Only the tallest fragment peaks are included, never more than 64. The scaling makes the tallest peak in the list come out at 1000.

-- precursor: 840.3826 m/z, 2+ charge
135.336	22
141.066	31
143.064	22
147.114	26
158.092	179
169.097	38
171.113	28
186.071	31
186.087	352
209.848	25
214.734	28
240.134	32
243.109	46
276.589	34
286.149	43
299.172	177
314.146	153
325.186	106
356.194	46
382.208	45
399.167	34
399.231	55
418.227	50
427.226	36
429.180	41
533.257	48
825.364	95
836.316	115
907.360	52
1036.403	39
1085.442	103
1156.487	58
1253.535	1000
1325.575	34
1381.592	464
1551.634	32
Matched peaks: y1 147.114, y4 418.227, y5 533.257, y7 825.364, y9 1085.442, y10 1156.487, y11 1253.535, y13 1381.592, b2 186.087, b3 299.172, b4 356.194, b5 427.226, a2 158.092, int. AP 169.097, int. IG 171.113, int. APA 240.134, int. PAME 429.180
Possible sequences:
- NAIGAPAMEYEDAEAK (0.99)
PTMs: none
Formula: C71H110N18O27S
Matched intensity: 75%
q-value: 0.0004
Protein: Polypeptide N-acetylgalactosaminyltransferase (LOC113498917, A0A7E5W2X7)
Position in protein: 39-54
Protein's organism: Trichoplusia ni
Observed mass: 1678.751 Da
Stretches of unproven order: N1-A2, M8-E9, Y10-E11, A13-A15

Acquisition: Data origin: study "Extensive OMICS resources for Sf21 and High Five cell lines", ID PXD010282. Organisms in this study: Spodoptera frugiperda and Trichoplusia ni. The sample: strain: High Five; material: cells; extract: tryptic peptides, high pH reversed-phase prefractionated; method: MaxQuant Andromeda peak list, HCD FTMS. The digest was prepared with trypsin. Peaks come from MaxQuant's processed lists, in which most multiply charged fragments are given as 1+.